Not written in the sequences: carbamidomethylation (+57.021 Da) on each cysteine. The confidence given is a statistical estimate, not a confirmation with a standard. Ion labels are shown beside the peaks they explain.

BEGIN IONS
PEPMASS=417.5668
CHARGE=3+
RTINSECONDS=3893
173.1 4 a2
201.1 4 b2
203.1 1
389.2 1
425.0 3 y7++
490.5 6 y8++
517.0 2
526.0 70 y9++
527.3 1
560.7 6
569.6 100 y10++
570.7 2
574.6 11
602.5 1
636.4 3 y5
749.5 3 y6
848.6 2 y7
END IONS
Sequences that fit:
- ISAMVLTKMKE | 99%
Mods: none
Backbone bonds with an ion: 6 of 10
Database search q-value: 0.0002
Species: Schizosaccharomyces pombe
Measured neutral mass: 1249.679 Da

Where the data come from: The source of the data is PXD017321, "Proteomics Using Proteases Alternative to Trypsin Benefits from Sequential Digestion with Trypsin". Sample organism: Schizosaccharomyces pombe OY26. For these measurements the instrument was LTQ Orbitrap Elite and fragmentation was done by CID. Expect fragment mass errors of up to 0.5 m/z.